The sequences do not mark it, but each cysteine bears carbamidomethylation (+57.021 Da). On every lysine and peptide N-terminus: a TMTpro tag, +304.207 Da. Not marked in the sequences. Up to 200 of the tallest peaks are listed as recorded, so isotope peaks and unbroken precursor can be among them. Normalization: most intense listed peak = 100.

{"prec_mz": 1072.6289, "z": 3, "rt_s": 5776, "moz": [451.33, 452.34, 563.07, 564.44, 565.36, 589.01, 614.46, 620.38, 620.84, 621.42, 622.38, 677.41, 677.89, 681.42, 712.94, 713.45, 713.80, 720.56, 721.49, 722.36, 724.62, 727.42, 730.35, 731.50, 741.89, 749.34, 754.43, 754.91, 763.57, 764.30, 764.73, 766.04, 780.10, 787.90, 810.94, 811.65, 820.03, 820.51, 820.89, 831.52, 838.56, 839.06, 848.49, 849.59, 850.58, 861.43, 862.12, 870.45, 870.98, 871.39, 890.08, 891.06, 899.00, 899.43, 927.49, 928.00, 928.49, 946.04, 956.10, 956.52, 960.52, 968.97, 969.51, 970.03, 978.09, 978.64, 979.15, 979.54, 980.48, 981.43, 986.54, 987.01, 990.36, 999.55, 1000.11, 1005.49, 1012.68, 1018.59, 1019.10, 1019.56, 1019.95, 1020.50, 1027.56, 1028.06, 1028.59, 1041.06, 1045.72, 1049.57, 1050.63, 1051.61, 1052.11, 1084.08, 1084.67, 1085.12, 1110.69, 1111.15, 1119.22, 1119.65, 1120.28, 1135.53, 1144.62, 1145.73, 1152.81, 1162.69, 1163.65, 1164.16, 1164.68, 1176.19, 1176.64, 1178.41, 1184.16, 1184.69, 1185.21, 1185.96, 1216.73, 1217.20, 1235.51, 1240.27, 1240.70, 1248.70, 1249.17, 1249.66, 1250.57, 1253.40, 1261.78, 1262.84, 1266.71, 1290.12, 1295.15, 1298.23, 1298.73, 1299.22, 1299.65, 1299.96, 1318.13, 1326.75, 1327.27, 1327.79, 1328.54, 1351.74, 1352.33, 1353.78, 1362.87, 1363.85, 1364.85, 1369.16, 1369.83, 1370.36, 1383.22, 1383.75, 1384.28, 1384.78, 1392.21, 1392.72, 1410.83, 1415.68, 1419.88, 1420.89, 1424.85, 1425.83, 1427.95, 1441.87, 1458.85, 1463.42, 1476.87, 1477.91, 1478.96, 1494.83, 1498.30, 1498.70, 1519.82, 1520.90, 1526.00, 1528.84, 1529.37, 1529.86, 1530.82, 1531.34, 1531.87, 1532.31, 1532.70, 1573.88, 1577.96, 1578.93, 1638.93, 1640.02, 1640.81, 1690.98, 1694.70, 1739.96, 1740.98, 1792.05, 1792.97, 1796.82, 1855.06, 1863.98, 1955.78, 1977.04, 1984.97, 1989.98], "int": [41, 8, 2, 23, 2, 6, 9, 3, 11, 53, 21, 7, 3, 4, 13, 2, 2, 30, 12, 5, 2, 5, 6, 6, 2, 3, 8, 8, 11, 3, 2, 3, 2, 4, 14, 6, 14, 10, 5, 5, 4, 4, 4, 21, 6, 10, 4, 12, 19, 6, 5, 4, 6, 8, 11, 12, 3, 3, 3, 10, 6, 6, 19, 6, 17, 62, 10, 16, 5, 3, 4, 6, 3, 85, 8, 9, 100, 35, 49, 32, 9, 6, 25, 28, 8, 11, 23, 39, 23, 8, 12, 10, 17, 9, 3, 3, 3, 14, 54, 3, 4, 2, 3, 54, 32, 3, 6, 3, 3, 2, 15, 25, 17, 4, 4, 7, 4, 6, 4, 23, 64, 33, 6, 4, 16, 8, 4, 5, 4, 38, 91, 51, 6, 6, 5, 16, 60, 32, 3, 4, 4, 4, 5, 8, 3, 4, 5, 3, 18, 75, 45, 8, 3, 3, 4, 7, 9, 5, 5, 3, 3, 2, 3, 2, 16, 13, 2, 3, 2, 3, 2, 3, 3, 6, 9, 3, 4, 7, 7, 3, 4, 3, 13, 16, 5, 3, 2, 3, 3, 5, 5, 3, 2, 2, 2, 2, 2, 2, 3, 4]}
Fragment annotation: 451.33: y1; 564.44: y2; 621.42: y3; 720.56: y4; 849.59: y5; 978.64: y6; 1049.57: y7; 1162.69: y8; 1261.78: y9; 1362.87: y10; 1419.88: y11; 1476.87: y12; 1577.96: y13; 1690.98: y14; 1792.05: y15; 1240.70: b6; 620.84: b6++; 1353.78: b7; 1424.85: b8; 712.94: b8++; 763.57: b9++; 1638.93: b10; 820.03: b10++; 1739.96: b11; 870.98: b11++; 899.00: b12++; 928.00: b13++; 978.09: b14++; 1028.06: b15++; 1084.08: b16++; 1119.65: b17++; 1184.16: b18++; 1249.17: b19++; 1298.73: b20++; 1326.75: b21++; 1383.75: b22++; 831.52: y5-H2O; 960.52: y6-H2O; 1018.59: b15-H2O++; 969.51: b14-NH3++ or b14-H2O++; 452.34: y1 M+1; 565.36: y2 M+1; 622.38: y3 M+1; 721.49: y4 M+1; 850.58: y5 M+1; 1163.65: y8 M+1; 1262.84: y9 M+1; 1420.89: y11 M+1; 1425.83: b8 M+1; 1477.91: y12 M+1; 1640.02: b10 M+1; 1740.98: b11 M+1; 1792.97: y15 M+1
Likeliest peptide: KAM[Oxidation]LGDIATLTGGTVIAEEVGLK (0.99)
Modified residues: oxidation on M3 | Elemental formula: C124[13C]21H250N28[15N]6O43S | Cleavages seen: 17 of 22 | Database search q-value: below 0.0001 | From protein: Chaperonin GroEL (groEL, A0A291QDT9) | Residues: 286-308 | Neutral mass: 3214.865 Da | Residues whose order the peaks leave open: K1-D6

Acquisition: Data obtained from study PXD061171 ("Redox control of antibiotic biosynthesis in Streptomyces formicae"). The sample was taken from Streptomyces formicae. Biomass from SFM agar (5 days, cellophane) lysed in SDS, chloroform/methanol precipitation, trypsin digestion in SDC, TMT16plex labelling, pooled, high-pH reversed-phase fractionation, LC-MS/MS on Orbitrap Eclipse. Experimental condition: material: whole-cell biomass; medium: SFM agar; time: 5 days growth. Protein digestion was performed with trypsin. The mass spectrometer used was Orbitrap Eclipse, with CID as the fragmentation method. Fragment m/z values are accurate only to about 0.5.